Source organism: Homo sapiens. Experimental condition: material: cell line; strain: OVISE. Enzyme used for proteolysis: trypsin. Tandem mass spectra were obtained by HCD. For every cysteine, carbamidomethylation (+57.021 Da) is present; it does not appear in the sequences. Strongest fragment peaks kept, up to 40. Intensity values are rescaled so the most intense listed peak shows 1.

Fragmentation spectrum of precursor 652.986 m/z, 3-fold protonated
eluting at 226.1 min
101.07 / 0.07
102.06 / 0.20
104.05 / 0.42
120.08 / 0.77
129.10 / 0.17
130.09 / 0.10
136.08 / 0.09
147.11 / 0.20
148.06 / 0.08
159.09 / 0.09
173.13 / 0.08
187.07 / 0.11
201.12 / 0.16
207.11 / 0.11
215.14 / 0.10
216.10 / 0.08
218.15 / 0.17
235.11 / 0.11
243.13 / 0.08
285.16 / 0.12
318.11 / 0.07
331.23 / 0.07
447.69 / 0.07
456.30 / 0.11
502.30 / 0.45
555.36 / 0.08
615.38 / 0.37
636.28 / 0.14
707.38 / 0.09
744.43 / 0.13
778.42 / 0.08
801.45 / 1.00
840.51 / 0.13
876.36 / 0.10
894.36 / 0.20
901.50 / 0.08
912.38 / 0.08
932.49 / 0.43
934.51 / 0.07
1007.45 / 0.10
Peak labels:
102.06  Imm-E
104.05  Imm-M
120.08  Imm-F
129.10  y1-H2O
130.09  y1-NH3
147.11  y1
187.07  int(GE)
201.12  y2-NH3
207.11  a2
215.14  int(TL)
218.15  y2
235.11  b2
243.13  int(EL)
285.16  int(LGN)
318.11  int(MGE)
331.23  y3
502.30  y5
615.38  y6
744.43  y7
801.45  y8
894.36  b8-H2O
912.38  b8
932.49  y9
1007.45  b9-H2O
Top hit: FSLSCSETLMGELGNIAK
Assignment confidence: 99%
Molecular formula: C83H137N21O29S2
Bonds covered: 10 of 17